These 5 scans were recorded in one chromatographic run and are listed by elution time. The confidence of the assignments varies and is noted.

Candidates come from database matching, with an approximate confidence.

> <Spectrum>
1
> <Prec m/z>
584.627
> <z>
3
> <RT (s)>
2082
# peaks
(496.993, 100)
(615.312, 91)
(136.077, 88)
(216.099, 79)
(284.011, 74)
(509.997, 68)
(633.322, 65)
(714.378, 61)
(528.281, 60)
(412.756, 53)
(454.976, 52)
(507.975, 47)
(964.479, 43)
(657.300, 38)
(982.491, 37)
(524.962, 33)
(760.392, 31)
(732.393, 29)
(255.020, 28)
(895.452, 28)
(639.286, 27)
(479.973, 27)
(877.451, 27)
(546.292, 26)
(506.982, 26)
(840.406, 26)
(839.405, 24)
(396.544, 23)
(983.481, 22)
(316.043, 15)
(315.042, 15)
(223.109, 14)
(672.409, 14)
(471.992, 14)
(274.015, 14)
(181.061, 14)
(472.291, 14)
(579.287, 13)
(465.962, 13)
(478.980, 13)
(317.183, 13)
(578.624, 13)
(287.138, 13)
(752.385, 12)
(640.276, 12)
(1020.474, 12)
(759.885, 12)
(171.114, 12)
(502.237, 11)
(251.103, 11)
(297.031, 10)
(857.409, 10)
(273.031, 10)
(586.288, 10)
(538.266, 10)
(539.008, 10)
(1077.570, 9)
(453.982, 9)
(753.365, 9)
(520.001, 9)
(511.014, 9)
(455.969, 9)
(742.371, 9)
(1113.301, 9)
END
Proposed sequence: SQANGAGALSYVSPNTSK
P(correct): 90%
Peak identities: {"imm(Y)": 136.077, "b2": 216.099, "int(SY-CO)": 223.109, "int(SY)": 251.103, "b3": 287.138, "y3-H2O": 317.183, "y5-H2O": 528.281, "y5": 546.292, "parent-H2O+++": 578.624, "y6-H2O": 615.312, "y6": 633.322, "b8-H2O": 639.286, "b8-NH3": 640.276, "b8": 657.300, "y7-H2O": 714.378, "y7": 732.393, "b9-NH3": 753.365, "y16-H2O++": 759.885, "b10-H2O": 839.405, "b10-H2O isotope": 840.406, "b10": 857.409, "y8-H2O": 877.451, "y8": 895.452, "y9-H2O": 964.479, "y9": 982.491, "b11": 1020.474, "y10-H2O": 1077.570}

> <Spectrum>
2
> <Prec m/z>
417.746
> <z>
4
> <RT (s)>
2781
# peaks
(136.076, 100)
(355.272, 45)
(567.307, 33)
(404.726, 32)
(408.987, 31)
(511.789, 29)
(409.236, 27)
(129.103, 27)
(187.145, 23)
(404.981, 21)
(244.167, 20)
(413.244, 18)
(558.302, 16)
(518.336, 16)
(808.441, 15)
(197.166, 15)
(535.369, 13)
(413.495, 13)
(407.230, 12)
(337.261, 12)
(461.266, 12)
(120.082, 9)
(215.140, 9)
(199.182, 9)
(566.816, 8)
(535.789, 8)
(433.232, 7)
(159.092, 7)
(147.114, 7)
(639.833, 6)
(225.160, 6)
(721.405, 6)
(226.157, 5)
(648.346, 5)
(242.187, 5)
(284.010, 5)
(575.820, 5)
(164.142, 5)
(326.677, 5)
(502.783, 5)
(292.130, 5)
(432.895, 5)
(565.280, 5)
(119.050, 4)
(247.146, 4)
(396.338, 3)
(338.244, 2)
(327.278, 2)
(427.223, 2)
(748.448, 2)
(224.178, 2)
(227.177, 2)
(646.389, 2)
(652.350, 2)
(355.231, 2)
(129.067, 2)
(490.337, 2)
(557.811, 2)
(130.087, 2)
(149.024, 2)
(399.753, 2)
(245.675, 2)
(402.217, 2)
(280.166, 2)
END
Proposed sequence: KLIYQTLSWKYPK
P(correct): 99%
Peak identities: {"y1-H2O": 129.103, "y1-NH3": 130.087, "imm(Y)": 136.076, "y1": 147.114, "imm(W)": 159.092, "int(TL-CO)": 187.145, "int(LI-CO)": 199.182, "int(TL)": 215.140, "b2-H2O": 224.178, "b2-NH3": 225.160, "y2-H2O": 226.157, "int(LI)": 227.177, "b2": 242.187, "y2": 244.167, "int(YQ)": 292.130, "a3": 327.278, "b3-H2O": 337.261, "b3-NH3": 338.244, "b3": 355.272, "int(SWK)": 402.217, "y6++": 404.726, "y3": 407.230, "parent-H2O++++": 413.244, "parent-H2O++++ isotope": 413.495, "y7++": 461.266, "a4": 490.337, "y8-H2O++": 502.783, "y8++": 511.789, "b4": 518.336, "int(SWKY)": 565.280, "y9-H2O++": 566.816, "y9-NH3++": 567.307, "y9++": 575.820, "y10-H2O++": 648.346, "y5": 721.405, "y6": 808.441}

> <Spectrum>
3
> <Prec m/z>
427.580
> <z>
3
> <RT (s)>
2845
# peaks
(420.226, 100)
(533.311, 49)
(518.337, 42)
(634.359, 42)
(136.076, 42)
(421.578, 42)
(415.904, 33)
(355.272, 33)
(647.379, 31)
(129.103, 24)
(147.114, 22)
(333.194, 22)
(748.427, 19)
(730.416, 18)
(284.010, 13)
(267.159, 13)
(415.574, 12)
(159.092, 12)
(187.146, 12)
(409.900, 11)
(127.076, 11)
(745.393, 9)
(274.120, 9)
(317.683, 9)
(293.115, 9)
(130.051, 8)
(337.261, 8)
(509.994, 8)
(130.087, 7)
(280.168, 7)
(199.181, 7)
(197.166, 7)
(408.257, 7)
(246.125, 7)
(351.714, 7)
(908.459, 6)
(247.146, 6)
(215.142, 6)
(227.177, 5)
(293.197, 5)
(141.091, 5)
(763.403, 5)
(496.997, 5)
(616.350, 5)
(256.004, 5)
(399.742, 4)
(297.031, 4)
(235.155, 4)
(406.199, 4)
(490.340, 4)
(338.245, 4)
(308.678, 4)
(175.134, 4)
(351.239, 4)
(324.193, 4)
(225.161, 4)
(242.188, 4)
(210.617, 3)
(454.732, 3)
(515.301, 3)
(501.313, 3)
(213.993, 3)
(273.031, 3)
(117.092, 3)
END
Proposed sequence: KLIYQ(deam)TLSWK
P(correct): 99%
Peak identities: {"y1-H2O": 129.103, "y1-NH3": 130.087, "imm(Y)": 136.076, "y1": 147.114, "imm(W)": 159.092, "int(TL-CO)": 187.146, "int(LI-CO)": 199.181, "y3++": 210.617, "int(TL)": 215.142, "b2-NH3": 225.161, "int(LI)": 227.177, "b2": 242.188, "int(SW-CO)": 246.125, "y4++": 267.159, "int(SW)": 274.120, "int(YQ(deam))": 293.115, "y5-H2O++": 308.678, "y5++": 317.683, "b5++": 324.193, "y2": 333.194, "b3-H2O": 337.261, "b3-NH3": 338.245, "b3": 355.272, "int(IYQ(deam))": 406.199, "y3": 420.226, "parent-H2O+++": 421.578, "y7-H2O++": 454.732, "a4": 490.340, "b4-NH3": 501.313, "y4-H2O": 515.301, "b4": 518.337, "y4": 533.311, "y5-H2O": 616.350, "y5": 634.359, "b5": 647.379, "b6-H2O": 730.416, "y6-H2O": 745.393, "b6": 748.427, "y6": 763.403, "y7-H2O": 908.459}

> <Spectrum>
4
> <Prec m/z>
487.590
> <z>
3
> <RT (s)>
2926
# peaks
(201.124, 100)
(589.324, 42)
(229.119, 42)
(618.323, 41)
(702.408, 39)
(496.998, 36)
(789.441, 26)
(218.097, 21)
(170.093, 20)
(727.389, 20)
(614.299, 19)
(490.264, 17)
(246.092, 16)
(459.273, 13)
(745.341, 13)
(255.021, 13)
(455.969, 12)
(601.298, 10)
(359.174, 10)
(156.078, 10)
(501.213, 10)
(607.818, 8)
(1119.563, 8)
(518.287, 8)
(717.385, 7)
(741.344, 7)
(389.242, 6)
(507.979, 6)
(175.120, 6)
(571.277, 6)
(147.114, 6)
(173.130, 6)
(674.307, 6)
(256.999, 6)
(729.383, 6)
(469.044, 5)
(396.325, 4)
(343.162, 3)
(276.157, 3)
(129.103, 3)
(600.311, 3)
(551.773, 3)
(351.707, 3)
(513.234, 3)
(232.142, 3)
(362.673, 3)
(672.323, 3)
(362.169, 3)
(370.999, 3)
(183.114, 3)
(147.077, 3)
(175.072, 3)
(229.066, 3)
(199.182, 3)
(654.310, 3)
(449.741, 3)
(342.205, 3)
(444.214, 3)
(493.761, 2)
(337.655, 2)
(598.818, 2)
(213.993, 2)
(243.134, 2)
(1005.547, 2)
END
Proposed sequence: DIIN(deam)NTSLAELEK
P(correct): 55%
Competing matches: DIINN(deam)TSLAELEK (confidence 45%)
Peak identities under the best match: {"y1-H2O": 129.103, "y1": 147.114, "a2": 201.124, "b2": 229.119, "int(EL)": 243.134, "y2": 276.157, "b3": 342.205, "int(IN(deam)N)": 343.162, "y6++": 351.707, "y3": 389.242, "int(IN(deam)NT)": 444.214, "y9-H2O++": 493.761, "y4": 518.287, "y10-NH3++": 551.773, "b5": 571.277, "y5": 589.324, "y11-H2O++": 607.818, "b6-H2O": 654.310, "b6": 672.323, "y6": 702.408, "b7-H2O": 741.344, "y7": 789.441, "y10": 1119.563}

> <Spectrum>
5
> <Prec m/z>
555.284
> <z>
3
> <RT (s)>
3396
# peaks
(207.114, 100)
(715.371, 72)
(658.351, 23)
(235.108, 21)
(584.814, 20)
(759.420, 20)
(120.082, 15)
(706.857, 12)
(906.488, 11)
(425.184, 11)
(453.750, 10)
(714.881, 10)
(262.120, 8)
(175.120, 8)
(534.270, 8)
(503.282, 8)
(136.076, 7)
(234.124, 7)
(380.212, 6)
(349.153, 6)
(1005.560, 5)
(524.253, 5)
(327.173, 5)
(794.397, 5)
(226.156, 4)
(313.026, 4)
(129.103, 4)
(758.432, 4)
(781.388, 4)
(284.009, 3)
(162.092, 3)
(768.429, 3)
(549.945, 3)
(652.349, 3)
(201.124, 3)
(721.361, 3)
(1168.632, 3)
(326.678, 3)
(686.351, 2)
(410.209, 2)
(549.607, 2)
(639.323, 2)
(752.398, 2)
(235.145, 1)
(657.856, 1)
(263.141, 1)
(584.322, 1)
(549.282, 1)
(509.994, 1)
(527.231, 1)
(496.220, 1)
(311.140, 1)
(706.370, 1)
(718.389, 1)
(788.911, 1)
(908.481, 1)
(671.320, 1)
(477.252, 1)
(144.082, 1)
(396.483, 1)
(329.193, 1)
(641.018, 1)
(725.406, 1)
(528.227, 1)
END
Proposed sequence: SFNFYVFPKPFN(deam)R
P(correct): 99%
Peak identities: {"imm(F)": 120.082, "imm(Y)": 136.076, "y1": 175.120, "a2": 207.114, "int(PK)": 226.156, "int(FN-CO)": 234.124, "b2": 235.108, "int(YV-CO)": 235.145, "int(FN)": 262.120, "int(YV)": 263.141, "int(FY)": 311.140, "b3": 349.153, "y6++": 380.212, "int(FYV)": 410.209, "int(NFY)": 425.184, "y7++": 453.750, "y11+++": 477.252, "b4": 496.220, "y8++": 503.282, "int(NFYV)": 524.253, "y4": 534.270, "parent-H2O+++": 549.282, "parent-NH3+++": 549.607, "parent-NH3+++ isotope": 549.945, "y9++": 584.814, "y10++": 658.351, "y11-NH3++": 706.857, "y11++": 715.371, "y6": 759.420, "y12++": 788.911, "y7": 906.488, "y8": 1005.560, "y9": 1168.632}

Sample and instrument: The sample comes from Homo sapiens. Proteins were subjected to digestion with trypsin. Which fragmentation method? HCD.